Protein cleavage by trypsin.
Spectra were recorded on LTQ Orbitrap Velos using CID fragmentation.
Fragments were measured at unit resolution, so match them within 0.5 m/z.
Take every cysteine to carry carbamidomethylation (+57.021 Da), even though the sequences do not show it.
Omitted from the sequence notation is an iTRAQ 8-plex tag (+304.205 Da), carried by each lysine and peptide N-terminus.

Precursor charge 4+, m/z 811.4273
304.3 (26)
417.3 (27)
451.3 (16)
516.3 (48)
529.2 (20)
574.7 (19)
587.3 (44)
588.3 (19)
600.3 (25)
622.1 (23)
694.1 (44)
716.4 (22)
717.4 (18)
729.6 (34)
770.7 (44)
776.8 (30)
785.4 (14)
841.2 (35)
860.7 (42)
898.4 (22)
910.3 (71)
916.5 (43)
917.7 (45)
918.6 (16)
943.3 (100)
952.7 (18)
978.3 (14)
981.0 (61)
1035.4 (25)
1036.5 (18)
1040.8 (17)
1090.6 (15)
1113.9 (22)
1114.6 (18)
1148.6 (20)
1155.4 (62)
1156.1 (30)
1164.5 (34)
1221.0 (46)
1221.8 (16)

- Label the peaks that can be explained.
  304.3: y2+, 417.3: y3+, 516.3: y4+, 587.3: y5+, 716.4: y6+, 916.5: y8+, 1035.4: b7+, 1148.6: b8+, 841.2: b12++, 1113.9: b16++, 1221.0: b18++, 785.4: y7-H2O+, 1164.5: b17++ or y10+, 588.3: y5+ iso1, 1036.5: b7+ iso1

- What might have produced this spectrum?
  * SQEEAEGILQQYIERFTISEAVLER, 99%